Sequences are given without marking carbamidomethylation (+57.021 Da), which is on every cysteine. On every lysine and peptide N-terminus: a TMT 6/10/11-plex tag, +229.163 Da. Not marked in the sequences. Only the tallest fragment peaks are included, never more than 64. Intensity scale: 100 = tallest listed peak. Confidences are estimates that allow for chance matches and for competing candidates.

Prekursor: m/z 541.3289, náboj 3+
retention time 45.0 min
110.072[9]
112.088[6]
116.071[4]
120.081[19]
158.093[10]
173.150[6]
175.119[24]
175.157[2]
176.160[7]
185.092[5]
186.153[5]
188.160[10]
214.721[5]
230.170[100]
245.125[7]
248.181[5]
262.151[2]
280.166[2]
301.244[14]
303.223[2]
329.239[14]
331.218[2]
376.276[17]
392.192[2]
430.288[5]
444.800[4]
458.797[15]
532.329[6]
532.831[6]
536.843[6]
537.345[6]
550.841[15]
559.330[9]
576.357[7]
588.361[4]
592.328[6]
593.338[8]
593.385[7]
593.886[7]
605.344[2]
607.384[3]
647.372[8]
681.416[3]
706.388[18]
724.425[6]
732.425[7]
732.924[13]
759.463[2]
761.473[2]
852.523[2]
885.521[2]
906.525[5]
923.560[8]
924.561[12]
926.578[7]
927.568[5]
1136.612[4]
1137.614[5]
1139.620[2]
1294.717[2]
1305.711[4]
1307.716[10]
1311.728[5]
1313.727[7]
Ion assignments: [(175.119, "y1"), (262.151, "y2"), (706.388, "y6"), (532.329, "y7++"), (647.372, "y9++"), (329.239, "b1"), (430.288, "b2"), (559.330, "b3"), (458.797, "b4++"), (550.841, "b6++"), (607.384, "b7++"), (724.425, "b9++"), (158.093, "y1-NH3"), (245.125, "y2-NH3"), (392.192, "y3-NH3"), (301.244, "a1"), (112.088, "Imm-R-NH3"), (120.081, "Imm-F"), (230.170, "intact tag"), (532.831, "y7++ M+1")]
Possible sequences:
- VTEKPSIFSR (0.99)
Share of listed intensity explained: 54%
Bonds covered: 8 of 9
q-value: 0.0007
Species: Mus musculus
Measured neutral mass: 1620.965 Da

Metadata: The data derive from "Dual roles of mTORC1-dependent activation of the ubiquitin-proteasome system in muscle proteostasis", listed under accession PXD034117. The sample material stems from Mus musculus. Recorded for this sample: material: skeletal muscle. Digestion of the proteins employed trypsin. The data come from Q Exactive HF.